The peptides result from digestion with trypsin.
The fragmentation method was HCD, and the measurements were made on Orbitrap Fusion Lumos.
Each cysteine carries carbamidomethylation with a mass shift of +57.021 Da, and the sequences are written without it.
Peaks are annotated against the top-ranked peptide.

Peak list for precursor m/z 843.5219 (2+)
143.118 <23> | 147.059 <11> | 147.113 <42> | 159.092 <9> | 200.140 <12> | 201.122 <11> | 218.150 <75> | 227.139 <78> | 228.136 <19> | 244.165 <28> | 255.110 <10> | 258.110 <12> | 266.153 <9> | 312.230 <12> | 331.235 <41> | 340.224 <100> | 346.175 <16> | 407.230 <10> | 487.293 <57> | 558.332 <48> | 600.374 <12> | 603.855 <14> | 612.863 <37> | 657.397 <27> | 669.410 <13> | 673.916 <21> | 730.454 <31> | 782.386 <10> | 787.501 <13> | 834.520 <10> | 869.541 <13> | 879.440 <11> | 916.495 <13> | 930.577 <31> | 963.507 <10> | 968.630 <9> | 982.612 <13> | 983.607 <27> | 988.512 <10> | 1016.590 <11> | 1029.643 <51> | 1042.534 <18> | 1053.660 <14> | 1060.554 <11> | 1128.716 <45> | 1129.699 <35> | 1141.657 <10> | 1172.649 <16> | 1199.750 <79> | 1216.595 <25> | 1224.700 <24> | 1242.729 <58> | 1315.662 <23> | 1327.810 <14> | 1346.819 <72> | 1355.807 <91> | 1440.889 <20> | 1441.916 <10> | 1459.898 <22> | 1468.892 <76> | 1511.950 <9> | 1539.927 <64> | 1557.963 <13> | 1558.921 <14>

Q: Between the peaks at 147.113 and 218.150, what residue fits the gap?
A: The peaks are 71.037 apart, matching alanine (A) with residue mass 71.037.

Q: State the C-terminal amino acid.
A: The residue is lysine (K).

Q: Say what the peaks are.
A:
* 147.113 = y1 +K
* 218.150 = y2 +A
* 331.235 = y3 +L
* 930.577 = y9
* 1029.643 = y10 +V
* 1128.716 = y11 +V
* 1199.750 = y12 +A
* 600.374 = y12++
* 1346.819 = y13 +F
* 673.916 = y13++
* 1459.898 = y14 +L
* 730.454 = y14++
* 227.139 = b2 +(ac)-AI
* 340.224 = b3 +L
* 487.293 = b4 +F
* 558.332 = b5 +A
* 657.397 = b6 +V
* 983.607 = b9 +VAR
* 1242.729 = b12 +GTT
* 1355.807 = b13 +I
* 1468.892 = b14 +L
* 1539.927 = b15 +A
* 200.140 = y2-H2O
* 201.122 = y2-NH3
* 1224.700 = b12-H2O
* 612.863 = b12-H2O++
* 669.410 = b13-H2O++
* 312.230 = a3
* 1327.810 = a13
* 1440.889 = a14
* 834.520 = precursor-H2O++

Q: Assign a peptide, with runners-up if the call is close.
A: (ac)-AILFAVVARGTTILAK (almost certain)